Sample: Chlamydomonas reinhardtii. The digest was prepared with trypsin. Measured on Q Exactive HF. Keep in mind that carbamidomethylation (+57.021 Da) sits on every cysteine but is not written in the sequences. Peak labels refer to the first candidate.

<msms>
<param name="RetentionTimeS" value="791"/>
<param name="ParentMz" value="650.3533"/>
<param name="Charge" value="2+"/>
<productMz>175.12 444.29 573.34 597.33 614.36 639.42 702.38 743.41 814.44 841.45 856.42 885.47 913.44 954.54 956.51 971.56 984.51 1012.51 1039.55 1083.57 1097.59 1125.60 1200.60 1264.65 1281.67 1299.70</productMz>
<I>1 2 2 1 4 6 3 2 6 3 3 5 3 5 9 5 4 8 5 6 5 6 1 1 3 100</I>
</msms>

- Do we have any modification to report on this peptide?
  No.

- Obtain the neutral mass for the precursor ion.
  From (m/z − 1.00728) × 2 we get 1298.692 Da.

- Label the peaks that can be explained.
  y1 at 175.12; y4 at 444.29; y5 at 573.34; y6 at 702.38; y8 at 971.56; b7 at 856.42; b8 at 913.44; b9 at 1012.51; b10 at 1125.60; y7-NH3 at 841.45; y8-NH3 at 954.54; y9-NH3 at 1083.57; a9 at 984.51; a10 at 1097.59; p at 1299.70

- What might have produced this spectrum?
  {"AQEIREEGVLR": "99%"}

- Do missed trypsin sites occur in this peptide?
  1 missed: after R5.

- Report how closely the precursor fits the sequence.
  The mass error is -1.7 ppm, as the calculated m/z is 650.3544.

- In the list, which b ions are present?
  b7, b8, b9 and b10.